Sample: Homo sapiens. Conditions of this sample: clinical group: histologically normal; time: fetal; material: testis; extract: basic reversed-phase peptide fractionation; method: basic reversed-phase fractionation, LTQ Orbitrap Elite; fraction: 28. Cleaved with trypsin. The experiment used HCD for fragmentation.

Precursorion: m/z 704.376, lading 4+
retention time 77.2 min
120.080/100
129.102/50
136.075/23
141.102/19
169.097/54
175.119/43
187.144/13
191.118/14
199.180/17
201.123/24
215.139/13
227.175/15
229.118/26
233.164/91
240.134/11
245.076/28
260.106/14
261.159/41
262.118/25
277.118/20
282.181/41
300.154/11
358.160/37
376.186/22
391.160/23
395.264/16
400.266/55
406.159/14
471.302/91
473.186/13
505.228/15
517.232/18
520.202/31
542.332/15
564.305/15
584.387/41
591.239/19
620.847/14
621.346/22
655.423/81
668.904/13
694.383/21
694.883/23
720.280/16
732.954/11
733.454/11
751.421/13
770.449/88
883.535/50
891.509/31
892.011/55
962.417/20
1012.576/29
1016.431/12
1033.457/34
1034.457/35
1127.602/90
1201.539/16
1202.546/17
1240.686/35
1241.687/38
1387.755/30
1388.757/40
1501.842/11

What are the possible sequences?
  [+43.0058]-AFEEAEKNAPAIIFIDELDAIAPKR, very strong, 99%

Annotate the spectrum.
175.12 = y1; 400.27 = y3; 471.30 = y4; 584.39 = y5; 655.42 = y6; 770.45 = y7; 883.54 = y8; 1012.58 = y9; 1127.60 = y10; 564.31 = y10^2; 1240.69 = y11; 620.85 = y11^2; 1387.76 = y12; 694.38 = y12^2; 891.51 = y16^2; 262.12 = b2; 391.16 = b3; 520.20 = b4; 591.24 = b5; 720.28 = b6; 962.42 = b8; 1033.46 = b9; 517.23 = b9^2; 1201.54 = b11; 1016.43 = b9-NH3; 141.10 = AP-CO internal; 169.10 = AP internal; 199.18 = II-CO internal; 201.12 = ID-CO internal; 227.18 = II internal; 229.12 = ID internal; 233.16 = IF-CO internal; 240.13 = APA internal; 245.08 = DE internal; 261.16 = IF internal; 277.12 = FE internal; 282.18 = PAI internal; 300.15 = LDA internal; 358.16 = IDE internal; 376.19 = FID internal; 395.26 = PAII internal; 406.16 = FEE internal; 473.19 = DELD internal; 505.23 = FIDE internal; 542.33 = PAIIF internal; 120.08 = imm F; 694.88 = y12^2 M+1; 892.01 = y16^2 M+1; 1034.46 = b9 M+1; 1202.55 = b11 M+1; 1241.69 = y11 M+1; 1388.76 = y12 M+1

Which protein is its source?
Transitional endoplasmic reticulum ATPase (VCP, P55072), residues 289 to 313.